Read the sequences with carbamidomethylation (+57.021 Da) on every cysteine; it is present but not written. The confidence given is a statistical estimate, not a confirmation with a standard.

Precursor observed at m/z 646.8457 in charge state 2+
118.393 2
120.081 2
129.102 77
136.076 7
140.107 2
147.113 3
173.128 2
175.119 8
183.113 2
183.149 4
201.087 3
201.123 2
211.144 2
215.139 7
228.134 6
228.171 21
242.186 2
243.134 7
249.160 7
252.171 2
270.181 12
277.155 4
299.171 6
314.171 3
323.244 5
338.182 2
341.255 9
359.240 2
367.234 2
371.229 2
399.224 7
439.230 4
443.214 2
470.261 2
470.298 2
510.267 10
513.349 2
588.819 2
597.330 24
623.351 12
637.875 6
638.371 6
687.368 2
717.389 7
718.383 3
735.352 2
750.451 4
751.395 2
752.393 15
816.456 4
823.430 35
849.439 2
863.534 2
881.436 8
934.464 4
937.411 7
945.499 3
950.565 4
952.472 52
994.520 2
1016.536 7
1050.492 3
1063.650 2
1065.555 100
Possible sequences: {"YLAEVATGEK[Propionyl]R": "about even"}
Neutral mass: 1291.677 Da
Fragment annotation:
118.393 2 unknown
120.081 2 unknown
129.102 77 unknown
136.076 7 imm. Y
140.107 2 unknown
147.113 3 unknown
173.128 2 unknown
175.119 8 y1
183.113 2 unknown
183.149 4 unknown
201.087 3 unknown
201.123 2 unknown
211.144 2 unknown
215.139 7 unknown
228.134 6 unknown
228.171 21 unknown
242.186 2 unknown
243.134 7 unknown
249.160 7 a2
252.171 2 unknown
270.181 12 unknown
277.155 4 b2
299.171 6 unknown
314.171 3 unknown
323.244 5 unknown
338.182 2 unknown
341.255 9 unknown
359.240 2 y2
367.234 2 unknown
371.229 2 unknown
399.224 7 unknown
439.230 4 unknown
443.214 2 unknown
470.261 2 unknown
470.298 2 unknown
510.267 10 unknown
513.349 2 unknown
588.819 2 unknown
597.330 24 unknown
623.351 12 unknown
637.875 6 unknown
638.371 6 unknown
687.368 2 unknown
717.389 7 y6
718.383 3 unknown
735.352 2 unknown
750.451 4 unknown
751.395 2 unknown
752.393 15 unknown
816.456 4 y7
823.430 35 unknown
849.439 2 unknown
863.534 2 unknown
881.436 8 unknown
934.464 4 unknown
937.411 7 unknown
945.499 3 y8
950.565 4 unknown
952.472 52 unknown
994.520 2 unknown
1016.536 7 y9
1050.492 3 unknown
1063.650 2 unknown
1065.555 100 unknown

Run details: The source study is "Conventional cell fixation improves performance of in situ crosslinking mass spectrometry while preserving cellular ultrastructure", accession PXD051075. The study covers Escherichia coli and Homo sapiens. Sample details: strain: A549; material: cells; treatment: no fixation; dose: 1 mM labeling reagent; time: 30 min labeling; medium: Ham's F-12K with 10% FBS. The proteins were cleaved with trypsin. Fragmentation by HCD; spectra measured on Orbitrap Eclipse.